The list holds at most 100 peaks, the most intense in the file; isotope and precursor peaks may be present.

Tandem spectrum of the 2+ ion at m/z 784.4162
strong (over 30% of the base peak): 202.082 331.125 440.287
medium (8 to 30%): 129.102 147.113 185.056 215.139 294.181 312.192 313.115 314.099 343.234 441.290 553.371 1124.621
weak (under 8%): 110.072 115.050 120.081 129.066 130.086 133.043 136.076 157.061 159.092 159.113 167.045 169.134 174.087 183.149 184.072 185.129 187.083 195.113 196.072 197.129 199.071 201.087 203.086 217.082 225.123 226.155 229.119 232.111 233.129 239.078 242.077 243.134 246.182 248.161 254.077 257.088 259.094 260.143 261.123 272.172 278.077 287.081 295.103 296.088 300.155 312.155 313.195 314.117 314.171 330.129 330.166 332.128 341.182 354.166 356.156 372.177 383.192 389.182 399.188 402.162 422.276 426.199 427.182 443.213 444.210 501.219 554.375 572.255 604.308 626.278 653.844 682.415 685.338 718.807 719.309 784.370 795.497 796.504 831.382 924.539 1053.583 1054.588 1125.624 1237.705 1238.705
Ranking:
1. NSEIAEELELPPVK	very high, 99%
Chemical formula: C69H114N16O25
Monoisotopic mass: 1566.8141 Da
Mass error: +2.4 ppm
Matched intensity: 78%
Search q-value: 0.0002
Taxon: Vibrio anguillarum
Stretches of unproven order: N1-S2
Interpreted peaks: 147.113 y1, 246.182 y2, 343.234 y3, 440.287 y4, 553.371 y5, 682.415 y6, 795.497 y7, 924.539 y8, 1053.583 y9, 1124.621 y10, 1237.705 y11, 202.082 b2, 331.125 b3, 444.210 b4, 129.102 y1-H2O, 130.086 y1-NH3, 422.276 y4-H2O, 184.072 b2-H2O, 185.056 b2-NH3, 313.115 b3-H2O, 314.099 b3-NH3, 426.199 b4-H2O, 427.182 b4-NH3, 626.278 b6-H2O, 174.087 a2, 169.134 int PV-CO, 185.129 int IA, 195.113 int PP, 197.129 int PV, 199.071 int SE-H2O, 201.087 int AE, 215.139 int EI-CO, 217.082 int SE, 225.123 int EI-H2O, 243.134 int EI, 259.094 int EE, 294.181 int PPV, 312.155 int SEI-H2O, 314.171 int EIA, 330.129 int AEE, 330.166 int SEI, 354.166 int EEL-H2O, 372.177 int EEL, 443.213 int EIAE, 501.219 int EELE, 203.086 b2+i, 314.117 b3-H2O+i, 332.128 b3+i, 441.290 y4+i, 554.375 y5+i, 796.504 y7+i, 1054.588 y9+i, 1125.624 y10+i, 1238.705 y11+i

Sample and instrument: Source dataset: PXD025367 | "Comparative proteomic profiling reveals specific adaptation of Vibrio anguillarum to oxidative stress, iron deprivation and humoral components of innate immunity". The origin of the sample is Vibrio anguillarum. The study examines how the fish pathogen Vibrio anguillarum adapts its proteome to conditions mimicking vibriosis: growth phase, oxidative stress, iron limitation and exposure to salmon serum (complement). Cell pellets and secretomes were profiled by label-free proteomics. Protease used: trypsin. Data were collected with HCD fragmentation on Q Exactive.